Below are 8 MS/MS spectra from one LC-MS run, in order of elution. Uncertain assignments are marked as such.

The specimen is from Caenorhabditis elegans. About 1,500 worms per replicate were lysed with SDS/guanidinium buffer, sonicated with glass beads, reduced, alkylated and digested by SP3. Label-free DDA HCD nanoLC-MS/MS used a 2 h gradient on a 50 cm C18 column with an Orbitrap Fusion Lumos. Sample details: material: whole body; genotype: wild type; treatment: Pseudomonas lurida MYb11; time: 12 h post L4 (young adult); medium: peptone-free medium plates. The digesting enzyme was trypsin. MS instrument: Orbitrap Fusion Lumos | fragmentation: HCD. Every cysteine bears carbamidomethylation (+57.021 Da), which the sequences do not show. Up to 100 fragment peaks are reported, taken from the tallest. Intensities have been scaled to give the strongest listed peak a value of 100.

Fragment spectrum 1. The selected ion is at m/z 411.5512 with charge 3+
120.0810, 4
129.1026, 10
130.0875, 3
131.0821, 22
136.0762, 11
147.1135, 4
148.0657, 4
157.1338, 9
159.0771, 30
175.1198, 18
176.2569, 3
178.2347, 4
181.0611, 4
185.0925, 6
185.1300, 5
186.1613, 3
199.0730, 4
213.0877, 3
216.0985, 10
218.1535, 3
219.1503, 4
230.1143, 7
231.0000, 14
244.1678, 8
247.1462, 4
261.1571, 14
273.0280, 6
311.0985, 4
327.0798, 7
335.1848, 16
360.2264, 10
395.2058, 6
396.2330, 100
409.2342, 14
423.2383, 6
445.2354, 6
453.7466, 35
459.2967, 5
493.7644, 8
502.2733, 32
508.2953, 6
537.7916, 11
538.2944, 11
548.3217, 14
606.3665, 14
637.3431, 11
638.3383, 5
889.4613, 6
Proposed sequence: SAAPN(deam)SRPLYR [high]
Matched peaks: 131.08 is a2; 136.08 is imm Y; 159.08 is b2; 175.12 is y1; 185.09 is internal PN(deam)-CO; 213.09 is internal PN(deam); 230.11 is b3; 335.18 is y8(3+); 396.23 is y6(2+); 445.24 is y7-NH3(2+); 453.75 is y7(2+); 493.76 is y8-NH3(2+); 502.27 is y8(2+); 537.79 is y9(2+); 538.29 is y9(2+) isotope; 548.32 is y4; 889.46 is y7-NH3

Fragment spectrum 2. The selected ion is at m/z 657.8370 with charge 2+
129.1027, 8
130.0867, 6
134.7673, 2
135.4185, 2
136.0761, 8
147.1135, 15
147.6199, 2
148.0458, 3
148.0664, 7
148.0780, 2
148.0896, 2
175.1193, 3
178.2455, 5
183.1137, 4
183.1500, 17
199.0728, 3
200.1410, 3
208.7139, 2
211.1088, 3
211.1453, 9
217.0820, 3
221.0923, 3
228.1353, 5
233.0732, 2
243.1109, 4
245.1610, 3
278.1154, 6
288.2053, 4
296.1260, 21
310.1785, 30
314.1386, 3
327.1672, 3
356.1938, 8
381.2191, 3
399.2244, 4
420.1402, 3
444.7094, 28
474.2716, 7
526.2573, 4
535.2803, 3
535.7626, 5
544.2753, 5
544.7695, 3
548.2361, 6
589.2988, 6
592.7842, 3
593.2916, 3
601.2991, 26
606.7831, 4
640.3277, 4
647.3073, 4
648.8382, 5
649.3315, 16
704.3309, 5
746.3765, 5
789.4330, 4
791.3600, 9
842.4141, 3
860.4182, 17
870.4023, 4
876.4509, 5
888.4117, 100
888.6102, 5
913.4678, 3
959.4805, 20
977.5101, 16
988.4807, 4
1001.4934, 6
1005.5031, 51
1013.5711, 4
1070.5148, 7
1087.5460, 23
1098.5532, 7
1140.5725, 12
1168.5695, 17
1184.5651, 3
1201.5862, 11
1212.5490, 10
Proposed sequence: no confident match

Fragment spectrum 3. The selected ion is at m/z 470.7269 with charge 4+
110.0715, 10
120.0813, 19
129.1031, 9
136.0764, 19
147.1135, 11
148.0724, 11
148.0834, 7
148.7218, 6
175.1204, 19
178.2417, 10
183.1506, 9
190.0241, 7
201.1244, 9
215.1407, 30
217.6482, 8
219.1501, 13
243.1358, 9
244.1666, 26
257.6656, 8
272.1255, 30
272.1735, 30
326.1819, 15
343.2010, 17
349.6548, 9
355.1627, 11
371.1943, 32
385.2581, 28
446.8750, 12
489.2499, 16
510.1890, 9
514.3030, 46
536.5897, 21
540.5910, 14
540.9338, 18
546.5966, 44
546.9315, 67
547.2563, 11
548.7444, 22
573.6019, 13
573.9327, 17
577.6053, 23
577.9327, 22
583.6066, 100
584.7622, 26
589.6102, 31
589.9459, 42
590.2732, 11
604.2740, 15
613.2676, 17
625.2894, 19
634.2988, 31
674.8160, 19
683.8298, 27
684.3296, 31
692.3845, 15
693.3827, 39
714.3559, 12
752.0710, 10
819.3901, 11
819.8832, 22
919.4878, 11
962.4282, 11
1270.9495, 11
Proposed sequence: no confident match

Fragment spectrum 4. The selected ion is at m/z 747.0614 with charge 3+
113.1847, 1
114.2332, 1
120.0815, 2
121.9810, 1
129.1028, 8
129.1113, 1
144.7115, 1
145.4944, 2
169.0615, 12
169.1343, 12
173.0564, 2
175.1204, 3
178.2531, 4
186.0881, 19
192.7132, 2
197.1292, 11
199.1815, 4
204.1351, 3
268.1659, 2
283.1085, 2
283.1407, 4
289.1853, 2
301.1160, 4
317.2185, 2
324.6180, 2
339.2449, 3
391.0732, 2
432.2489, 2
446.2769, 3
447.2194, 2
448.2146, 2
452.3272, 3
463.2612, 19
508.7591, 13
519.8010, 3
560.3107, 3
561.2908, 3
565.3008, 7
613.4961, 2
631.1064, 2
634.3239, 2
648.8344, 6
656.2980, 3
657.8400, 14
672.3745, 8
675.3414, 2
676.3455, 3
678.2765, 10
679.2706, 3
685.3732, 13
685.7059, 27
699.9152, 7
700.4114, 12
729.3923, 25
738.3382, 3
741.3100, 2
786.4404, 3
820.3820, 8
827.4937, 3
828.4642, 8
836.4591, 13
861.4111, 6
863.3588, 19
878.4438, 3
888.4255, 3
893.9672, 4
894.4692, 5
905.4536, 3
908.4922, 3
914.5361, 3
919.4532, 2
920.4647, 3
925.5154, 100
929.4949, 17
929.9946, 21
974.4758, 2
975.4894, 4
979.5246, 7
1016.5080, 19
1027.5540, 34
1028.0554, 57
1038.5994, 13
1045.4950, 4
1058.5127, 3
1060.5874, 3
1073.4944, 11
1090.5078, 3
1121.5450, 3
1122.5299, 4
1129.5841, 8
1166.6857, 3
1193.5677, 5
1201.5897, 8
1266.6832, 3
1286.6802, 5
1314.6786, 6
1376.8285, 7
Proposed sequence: GQPVADTGDPIKIPVGPETLGR, carrying a sodium ion in place of a proton (+21.982 Da) at an undetermined site [fairly high]
Matched peaks: 169.06 is b2-NH3; 169.13 is internal PV-CO; 175.12 is y1; 186.09 is b2; 197.13 is internal PV; 268.17 is internal PVA; 283.14 is b3; 446.28 is y4; 452.33 is internal PIKI; 463.26 is y9(2+); 519.80 is y10(2+); 648.83 is b13-H2O(2+); 657.84 is b13(2+); 672.37 is y6; 685.37 is y20(3+); 685.71 is y20(3+) isotope; 729.39 is y7; 828.46 is y8; 836.46 is y16(2+); 863.36 is b9; 893.97 is y17(2+); 894.47 is y17(2+) isotope; 908.49 is y9-NH3; 925.52 is y9; 929.49 is y18(2+); 929.99 is y18(2+) isotope; 1027.55 is y20(2+); 1028.06 is y20(2+) isotope; 1038.60 is y10; 1045.50 is a11; 1073.49 is b11; 1166.69 is y11; 1201.59 is b12; 1286.68 is a13; 1314.68 is b13; 1376.83 is y13

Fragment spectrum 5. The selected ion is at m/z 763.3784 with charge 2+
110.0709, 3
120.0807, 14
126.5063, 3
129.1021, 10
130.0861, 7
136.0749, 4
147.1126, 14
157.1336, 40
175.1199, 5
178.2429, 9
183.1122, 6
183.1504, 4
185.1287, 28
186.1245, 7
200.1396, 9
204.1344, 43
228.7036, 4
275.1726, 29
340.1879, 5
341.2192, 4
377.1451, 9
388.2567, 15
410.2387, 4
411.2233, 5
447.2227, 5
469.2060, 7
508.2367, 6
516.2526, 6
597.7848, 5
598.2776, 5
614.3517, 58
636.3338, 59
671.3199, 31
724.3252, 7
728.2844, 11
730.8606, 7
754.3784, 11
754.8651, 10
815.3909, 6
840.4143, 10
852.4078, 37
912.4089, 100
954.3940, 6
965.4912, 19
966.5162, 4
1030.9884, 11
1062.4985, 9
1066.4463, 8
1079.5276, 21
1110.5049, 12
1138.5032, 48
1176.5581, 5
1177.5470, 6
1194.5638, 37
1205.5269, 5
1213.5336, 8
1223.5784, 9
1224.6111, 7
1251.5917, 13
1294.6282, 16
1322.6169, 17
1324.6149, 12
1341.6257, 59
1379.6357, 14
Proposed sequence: AIFDNITDPELAGK with a sodium ion in place of a proton (+21.982 Da) (unlocalised) [fairly high]
Matched peaks: 120.08 is imm F; 129.10 is y1-H2O; 130.09 is y1-NH3; 147.11 is y1; 157.13 is a2; 185.13 is b2; 186.12 is y2-H2O; 204.13 is y2; 275.17 is y3; 340.19 is internal PEL; 377.15 is internal FDN; 388.26 is y4; 411.22 is internal PELA; 447.22 is b4; 597.78 is y11(2+); 614.35 is y6; 671.32 is y12(2+); 754.38 is parent-H2O(2+); 754.87 is parent-NH3(2+); 852.41 is y8; 912.41 is b8; 965.49 is y9; 1062.50 is y10-NH3; 1079.53 is y10; 1110.50 is a10; 1138.50 is b10; 1176.56 is y11-H2O; 1177.55 is y11-NH3; 1194.56 is y11; 1251.59 is b11; 1294.63 is a12; 1322.62 is b12; 1324.61 is y12-NH3; 1341.63 is y12; 1379.64 is b13

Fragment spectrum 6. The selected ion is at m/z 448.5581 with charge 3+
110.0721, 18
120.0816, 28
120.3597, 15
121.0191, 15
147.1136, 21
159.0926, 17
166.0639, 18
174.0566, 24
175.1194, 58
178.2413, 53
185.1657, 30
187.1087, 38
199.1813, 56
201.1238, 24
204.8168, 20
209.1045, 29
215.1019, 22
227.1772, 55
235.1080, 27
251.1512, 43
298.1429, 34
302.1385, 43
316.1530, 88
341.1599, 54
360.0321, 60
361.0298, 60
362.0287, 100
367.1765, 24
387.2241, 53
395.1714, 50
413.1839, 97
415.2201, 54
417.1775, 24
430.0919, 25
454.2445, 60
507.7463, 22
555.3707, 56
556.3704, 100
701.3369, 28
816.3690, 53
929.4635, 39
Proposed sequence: ISDVLDGW(kyn)LHAN [fairly high]
Matched peaks: 110.07 is imm H; 159.09 is imm W; 201.12 is b2; 298.14 is b3-H2O; 302.14 is internal SDV; 316.15 is b3; 341.16 is y3; 387.22 is a4; 415.22 is b4; 454.24 is y4; 701.34 is y6; 816.37 is y7; 929.46 is y8

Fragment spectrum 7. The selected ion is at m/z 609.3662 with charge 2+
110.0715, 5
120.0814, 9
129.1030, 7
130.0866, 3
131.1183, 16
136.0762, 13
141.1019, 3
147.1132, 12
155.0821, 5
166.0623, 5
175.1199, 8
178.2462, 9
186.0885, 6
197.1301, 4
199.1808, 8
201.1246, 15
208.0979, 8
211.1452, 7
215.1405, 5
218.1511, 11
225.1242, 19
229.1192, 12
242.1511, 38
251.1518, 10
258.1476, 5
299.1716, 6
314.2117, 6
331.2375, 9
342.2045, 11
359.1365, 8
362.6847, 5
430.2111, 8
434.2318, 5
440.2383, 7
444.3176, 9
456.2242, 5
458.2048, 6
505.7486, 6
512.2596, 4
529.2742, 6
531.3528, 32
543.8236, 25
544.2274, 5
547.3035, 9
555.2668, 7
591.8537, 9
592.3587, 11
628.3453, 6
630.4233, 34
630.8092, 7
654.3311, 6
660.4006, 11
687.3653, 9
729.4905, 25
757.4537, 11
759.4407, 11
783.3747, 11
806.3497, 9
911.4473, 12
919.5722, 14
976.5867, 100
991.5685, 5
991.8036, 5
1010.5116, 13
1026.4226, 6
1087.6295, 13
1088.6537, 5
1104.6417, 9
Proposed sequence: IQGW(kyn)VVSLLAK [fairly high]
Matched peaks: 129.10 is y1-H2O; 130.09 is y1-NH3; 147.11 is y1; 186.09 is internal QG; 201.12 is y2-NH3; 218.15 is y2; 225.12 is b2-NH3; 242.15 is b2; 299.17 is b3; 314.21 is y3-NH3; 331.24 is y3; 444.32 is y4; 531.35 is y5; 543.82 is y10-H2O(2+); 630.42 is y6; 729.49 is y7; 919.57 is y8; 976.59 is y9; 1087.63 is y10-NH3; 1104.64 is y10

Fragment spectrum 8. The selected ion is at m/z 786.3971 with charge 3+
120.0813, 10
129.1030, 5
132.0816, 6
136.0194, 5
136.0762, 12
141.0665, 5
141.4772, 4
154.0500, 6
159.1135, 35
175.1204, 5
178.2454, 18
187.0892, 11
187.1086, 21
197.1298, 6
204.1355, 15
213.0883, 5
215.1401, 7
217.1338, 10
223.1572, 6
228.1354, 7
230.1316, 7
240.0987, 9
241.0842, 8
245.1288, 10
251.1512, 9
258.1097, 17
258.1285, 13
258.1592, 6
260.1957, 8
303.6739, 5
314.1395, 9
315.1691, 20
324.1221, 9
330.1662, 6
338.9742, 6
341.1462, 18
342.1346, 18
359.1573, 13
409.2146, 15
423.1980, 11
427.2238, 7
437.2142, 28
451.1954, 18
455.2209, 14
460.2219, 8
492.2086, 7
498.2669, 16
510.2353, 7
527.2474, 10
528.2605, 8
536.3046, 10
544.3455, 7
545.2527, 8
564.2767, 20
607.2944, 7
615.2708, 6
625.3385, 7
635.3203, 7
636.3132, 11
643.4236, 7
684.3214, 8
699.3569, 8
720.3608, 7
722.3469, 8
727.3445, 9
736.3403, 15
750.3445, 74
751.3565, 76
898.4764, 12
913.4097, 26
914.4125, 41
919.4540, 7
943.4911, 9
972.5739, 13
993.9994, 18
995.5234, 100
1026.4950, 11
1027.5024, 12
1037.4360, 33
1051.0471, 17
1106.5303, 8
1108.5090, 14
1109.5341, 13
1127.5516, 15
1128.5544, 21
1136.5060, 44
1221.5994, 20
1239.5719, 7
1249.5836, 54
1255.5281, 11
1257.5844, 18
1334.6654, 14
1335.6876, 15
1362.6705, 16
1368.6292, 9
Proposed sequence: AWIDTNDAGAVLIPFSGAFELK, carrying a sodium ion in place of a proton (+21.982 Da) at an undetermined site [low]
Matched peaks: 120.08 is imm F; 129.10 is y1-H2O; 228.14 is internal GAV; 230.13 is a2; 258.13 is b2; 260.20 is y2; 460.22 is internal PFSGA; 498.27 is y9(2+); 536.30 is y4; 607.29 is internal PFSGAF; 898.48 is y8; 994.00 is y19(2+); 995.52 is y9; 1037.44 is b10; 1108.51 is a11; 1136.51 is b11; 1221.60 is a12; 1249.58 is b12; 1362.67 is b13